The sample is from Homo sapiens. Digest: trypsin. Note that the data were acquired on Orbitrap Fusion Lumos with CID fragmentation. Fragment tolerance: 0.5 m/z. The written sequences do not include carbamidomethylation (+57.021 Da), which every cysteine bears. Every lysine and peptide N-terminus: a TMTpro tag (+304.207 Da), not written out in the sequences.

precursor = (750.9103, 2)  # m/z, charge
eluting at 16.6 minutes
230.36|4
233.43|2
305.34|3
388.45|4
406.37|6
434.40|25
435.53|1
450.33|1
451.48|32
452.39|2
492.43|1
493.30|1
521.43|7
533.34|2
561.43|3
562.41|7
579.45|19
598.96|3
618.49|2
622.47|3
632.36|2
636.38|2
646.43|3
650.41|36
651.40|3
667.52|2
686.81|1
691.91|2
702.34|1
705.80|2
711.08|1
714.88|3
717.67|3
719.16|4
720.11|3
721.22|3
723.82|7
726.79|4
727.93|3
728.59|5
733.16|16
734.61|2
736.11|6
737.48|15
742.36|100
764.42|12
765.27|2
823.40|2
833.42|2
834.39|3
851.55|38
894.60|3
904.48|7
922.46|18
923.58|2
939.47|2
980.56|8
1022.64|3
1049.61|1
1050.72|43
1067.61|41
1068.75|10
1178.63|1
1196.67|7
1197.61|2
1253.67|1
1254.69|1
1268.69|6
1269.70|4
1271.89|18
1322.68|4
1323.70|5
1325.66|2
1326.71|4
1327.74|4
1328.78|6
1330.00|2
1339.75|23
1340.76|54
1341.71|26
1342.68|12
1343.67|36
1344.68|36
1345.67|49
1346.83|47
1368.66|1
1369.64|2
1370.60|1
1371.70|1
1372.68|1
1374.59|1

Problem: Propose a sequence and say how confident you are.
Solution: ESENSAQK
Probability: 0.99

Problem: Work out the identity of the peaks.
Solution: 451.48 y1, 579.45 y2, 737.48 y4, 851.55 y5, 980.56 y6, 1067.61 y7, 521.43 b2, 764.42 b4, 922.46 b6, 561.43 y2-H2O, 562.41 y2-NH3, 833.42 b5-H2O, 904.48 b6-H2O, 406.37 a1, 622.47 a3, 894.60 a6, 1022.64 a7, 434.40 b1 or y1-NH3, 650.41 b3 or y3, 742.36 prec-H2O++, 452.39 y1 iso1, 765.27 b4 iso1, 923.58 b6 iso1, 1068.75 y7 iso1

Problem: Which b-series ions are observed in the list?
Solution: b2, b4 and b6.

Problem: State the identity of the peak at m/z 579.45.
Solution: The signal at m/z 579.45 is annotated y2: the last 2 residues (QK), charge 1+.

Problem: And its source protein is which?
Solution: Queuosine 5'-phosphate N-glycosylase/hydrolase (QNG1, Q5T6V5), residues 173 to 180.